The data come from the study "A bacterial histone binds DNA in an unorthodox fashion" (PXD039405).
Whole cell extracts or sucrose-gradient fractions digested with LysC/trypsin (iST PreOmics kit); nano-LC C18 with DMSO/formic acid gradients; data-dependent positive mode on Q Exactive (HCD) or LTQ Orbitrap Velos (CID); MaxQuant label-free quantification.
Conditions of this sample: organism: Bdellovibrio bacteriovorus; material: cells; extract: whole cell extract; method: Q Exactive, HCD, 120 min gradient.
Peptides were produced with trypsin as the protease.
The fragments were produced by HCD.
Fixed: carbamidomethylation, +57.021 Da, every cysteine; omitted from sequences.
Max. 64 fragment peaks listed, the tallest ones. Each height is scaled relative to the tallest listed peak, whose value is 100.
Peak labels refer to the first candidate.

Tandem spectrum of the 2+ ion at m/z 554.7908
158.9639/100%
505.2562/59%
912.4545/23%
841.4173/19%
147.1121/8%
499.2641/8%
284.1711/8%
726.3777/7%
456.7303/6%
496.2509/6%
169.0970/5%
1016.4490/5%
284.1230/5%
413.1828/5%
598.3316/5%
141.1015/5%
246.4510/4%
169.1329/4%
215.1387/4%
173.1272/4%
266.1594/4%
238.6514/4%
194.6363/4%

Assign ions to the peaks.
{"y1": 147.1121, "y2": 284.1711, "y4": 499.2641, "y5": 598.3316, "y7": 841.4173, "y8": 912.4545, "y8^2+": 456.7303, "y9^2+": 505.2562, "y2-H2O": 266.1594, "y9-H2O^2+": 496.2509, "a2": 169.1329, "internal PA-CO": 141.1015, "internal PA": 169.0970, "internal PAD": 284.1230}

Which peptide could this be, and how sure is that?
VPADQVSQHK - 0.99